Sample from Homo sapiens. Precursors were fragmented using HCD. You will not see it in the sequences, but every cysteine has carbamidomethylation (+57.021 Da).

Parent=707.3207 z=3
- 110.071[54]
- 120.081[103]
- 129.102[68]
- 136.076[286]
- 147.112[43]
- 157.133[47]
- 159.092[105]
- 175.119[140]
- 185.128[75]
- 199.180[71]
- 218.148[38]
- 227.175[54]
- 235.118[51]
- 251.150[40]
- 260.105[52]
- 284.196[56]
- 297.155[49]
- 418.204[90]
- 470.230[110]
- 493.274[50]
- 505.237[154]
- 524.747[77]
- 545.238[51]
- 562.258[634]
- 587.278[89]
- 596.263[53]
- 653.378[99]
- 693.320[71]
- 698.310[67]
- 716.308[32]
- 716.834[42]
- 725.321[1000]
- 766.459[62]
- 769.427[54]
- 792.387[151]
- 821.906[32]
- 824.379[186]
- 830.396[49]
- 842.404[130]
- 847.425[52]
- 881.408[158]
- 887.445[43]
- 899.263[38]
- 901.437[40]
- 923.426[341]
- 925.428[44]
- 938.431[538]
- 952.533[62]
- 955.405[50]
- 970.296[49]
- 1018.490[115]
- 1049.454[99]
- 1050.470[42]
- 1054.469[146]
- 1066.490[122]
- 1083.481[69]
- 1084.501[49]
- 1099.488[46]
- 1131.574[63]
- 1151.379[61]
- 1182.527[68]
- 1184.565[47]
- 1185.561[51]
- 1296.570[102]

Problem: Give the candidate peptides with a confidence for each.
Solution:
#1 VPHLETDMMQGGVYGSGGER 99%

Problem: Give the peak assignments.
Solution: immonium H 110.071, immonium Y 136.076, y(1) 175.119, int PH 235.118, int HL 251.150, int MQ 260.105, y(4) 418.204, y(5) 505.237, y(11)-H2O++ 524.747, y(6) 562.258, y(17)+++ 596.263, int PHLETD 693.320, y(7) 725.321, b(7) 792.387, y(9) 881.408, b(8) 923.426, y(10) 938.431, y(11)-NH3 1049.454, b(9) 1054.469, y(11) 1066.490, b(10) 1182.527, b(12) 1296.570